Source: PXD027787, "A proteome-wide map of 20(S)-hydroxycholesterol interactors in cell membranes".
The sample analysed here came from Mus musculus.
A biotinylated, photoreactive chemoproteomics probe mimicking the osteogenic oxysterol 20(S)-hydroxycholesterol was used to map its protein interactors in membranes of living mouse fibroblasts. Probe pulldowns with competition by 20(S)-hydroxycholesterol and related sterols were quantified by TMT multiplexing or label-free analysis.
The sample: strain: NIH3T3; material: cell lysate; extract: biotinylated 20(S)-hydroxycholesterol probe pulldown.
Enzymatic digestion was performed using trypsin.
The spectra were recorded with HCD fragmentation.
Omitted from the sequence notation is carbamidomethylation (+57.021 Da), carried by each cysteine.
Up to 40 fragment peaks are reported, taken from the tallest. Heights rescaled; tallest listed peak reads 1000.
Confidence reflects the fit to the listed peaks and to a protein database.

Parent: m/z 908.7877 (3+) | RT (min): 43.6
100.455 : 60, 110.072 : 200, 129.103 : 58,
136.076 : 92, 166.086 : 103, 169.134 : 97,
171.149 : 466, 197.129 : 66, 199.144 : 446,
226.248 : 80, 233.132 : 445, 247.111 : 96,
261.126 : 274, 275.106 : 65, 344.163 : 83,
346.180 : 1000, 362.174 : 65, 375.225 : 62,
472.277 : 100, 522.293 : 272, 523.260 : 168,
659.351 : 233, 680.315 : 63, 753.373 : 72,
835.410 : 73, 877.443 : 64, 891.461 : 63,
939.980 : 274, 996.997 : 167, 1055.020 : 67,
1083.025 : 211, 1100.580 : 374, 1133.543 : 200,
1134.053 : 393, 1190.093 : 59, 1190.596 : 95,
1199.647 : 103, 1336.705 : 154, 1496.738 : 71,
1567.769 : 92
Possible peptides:
  VVM(ox)ITGDNPLTACHVAQELHFIDK (confidence 99%)
Formula: C119H190N32O37S2
Calculated mass: 2723.3411 Da
Precursor mass error: +0.1 ppm
Intensity explained: 84%
Bonds covered: 15 of 23
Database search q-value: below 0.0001
Neutral mass: 2723.341 Da
Residues the ladder does not order: G6-D7, L10-T11, A16-L19, I22-K24
What each peak is: b3 346.18, a2 171.15, b2 199.14, internal M(ox)I-CO 233.13, y20^2+i 1134.05, y9 1100.58, y16^2 939.98, internal M(ox)I 261.13, y4 522.29, y5 659.35, y19^2 1083.03, y20^2 1133.54, Imm-H 110.07, y17^2 997.00, y11 1336.71, y10 1199.65, internal VM(ox) 247.11, y21^2+i 1190.60, y13 1567.77, internal M(ox)IT-H2O 344.16, y12 1496.74, internal M(ox)IT 362.17, y15^2 891.46, internal PLTACH 680.32, y3 375.23, y21^2 1190.09, y1-H2O 129.10